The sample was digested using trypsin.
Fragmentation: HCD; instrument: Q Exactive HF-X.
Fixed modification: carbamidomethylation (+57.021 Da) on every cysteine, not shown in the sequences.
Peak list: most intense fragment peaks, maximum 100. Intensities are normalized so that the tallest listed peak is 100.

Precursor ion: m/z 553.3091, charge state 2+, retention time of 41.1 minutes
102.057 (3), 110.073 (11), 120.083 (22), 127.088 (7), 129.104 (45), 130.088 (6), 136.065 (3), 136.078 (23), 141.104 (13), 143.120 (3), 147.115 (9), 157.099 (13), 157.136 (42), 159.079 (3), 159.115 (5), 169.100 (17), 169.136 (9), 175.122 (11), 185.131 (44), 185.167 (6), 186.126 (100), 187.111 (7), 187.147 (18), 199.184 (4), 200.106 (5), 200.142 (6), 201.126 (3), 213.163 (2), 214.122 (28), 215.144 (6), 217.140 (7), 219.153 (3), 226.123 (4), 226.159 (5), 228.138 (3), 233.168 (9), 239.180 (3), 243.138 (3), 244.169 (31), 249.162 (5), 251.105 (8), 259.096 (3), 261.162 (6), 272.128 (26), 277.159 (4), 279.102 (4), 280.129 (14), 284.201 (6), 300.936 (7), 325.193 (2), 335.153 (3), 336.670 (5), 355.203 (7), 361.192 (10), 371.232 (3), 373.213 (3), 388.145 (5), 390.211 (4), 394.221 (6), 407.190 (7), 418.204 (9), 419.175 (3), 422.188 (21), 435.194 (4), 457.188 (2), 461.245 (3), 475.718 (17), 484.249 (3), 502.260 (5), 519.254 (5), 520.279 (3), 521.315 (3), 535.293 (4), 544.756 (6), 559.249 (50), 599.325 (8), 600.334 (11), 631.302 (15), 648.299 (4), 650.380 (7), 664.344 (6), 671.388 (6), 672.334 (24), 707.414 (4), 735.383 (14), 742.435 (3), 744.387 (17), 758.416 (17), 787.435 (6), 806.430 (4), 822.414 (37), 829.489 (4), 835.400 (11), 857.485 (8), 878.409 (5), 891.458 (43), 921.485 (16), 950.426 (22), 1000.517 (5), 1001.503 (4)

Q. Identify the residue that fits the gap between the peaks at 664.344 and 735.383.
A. The residue matching the gap of 71.039 is alanine (A), residue mass 71.037.

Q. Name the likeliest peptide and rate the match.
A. ALVSAEQM(ox)LK
Est. probability: 99%

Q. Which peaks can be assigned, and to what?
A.
102.057 imm E
129.104 y1-H2O
130.088 y1-NH3
147.115 y1
157.136 a2
185.131 b2
284.201 b3
371.232 b4
390.211 y3-NH3
461.245 y8++
664.344 y5
671.388 y6-CH4SO
735.383 y6
758.416 y7-CH4SO
822.414 y7
857.485 y8-CH4SO
921.485 y8
Probably co-isolated: NVFIEEEPK, charge 2, m/z 552.79; its peaks: b2 214.122, y2 244.169, b3 361.192, y3 373.213, y4 502.260, y5 631.302, y6 744.387, y7 891.458